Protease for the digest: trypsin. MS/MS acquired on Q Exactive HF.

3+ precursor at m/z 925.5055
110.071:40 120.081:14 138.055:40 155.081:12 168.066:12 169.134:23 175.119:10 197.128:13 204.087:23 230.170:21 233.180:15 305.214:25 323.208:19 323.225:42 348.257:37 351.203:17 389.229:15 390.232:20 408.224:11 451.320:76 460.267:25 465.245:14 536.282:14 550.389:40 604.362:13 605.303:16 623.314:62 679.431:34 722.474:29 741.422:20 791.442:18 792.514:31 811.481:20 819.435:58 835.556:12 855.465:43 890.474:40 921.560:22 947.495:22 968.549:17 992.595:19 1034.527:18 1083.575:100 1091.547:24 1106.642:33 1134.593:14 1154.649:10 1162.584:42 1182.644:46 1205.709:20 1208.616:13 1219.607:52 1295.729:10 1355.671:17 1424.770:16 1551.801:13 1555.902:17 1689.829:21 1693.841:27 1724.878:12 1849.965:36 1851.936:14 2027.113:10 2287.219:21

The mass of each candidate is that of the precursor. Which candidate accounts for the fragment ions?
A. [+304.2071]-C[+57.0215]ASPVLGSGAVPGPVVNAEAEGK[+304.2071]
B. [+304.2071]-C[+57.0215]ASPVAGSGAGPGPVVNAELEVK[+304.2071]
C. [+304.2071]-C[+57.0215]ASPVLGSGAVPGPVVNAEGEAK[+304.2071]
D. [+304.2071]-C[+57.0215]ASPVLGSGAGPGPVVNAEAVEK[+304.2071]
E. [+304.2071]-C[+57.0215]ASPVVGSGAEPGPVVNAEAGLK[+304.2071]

B
How many b and y ions does each candidate match? 5 for A, 19 for B, 5 for C, 6 for D and 5 for E.

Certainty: firm
Annotated peaks: y1 at 451.320, b3 at 623.314, b5 at 819.435, b11 at 1219.607, b10 at 1162.584, y2 at 550.389, b6 at 890.474, y3 at 679.431, y7 at 1106.642, y4 at 792.514, whole tag at 305.214, b9 at 1091.547, internal PV-CO at 169.134, b7 at 947.495, y5 at 921.560, y8 at 1205.709, y6 at 992.595, b8 at 1034.527, a5 at 791.442, y12 at 1555.902, b13-H2O at 1355.671, internal PGPV at 351.203, b3-H2O at 605.303, b1 at 465.245, b2 at 536.282, a10 at 1134.593, internal PV at 197.128, b15-H2O at 1551.801, internal GP at 155.081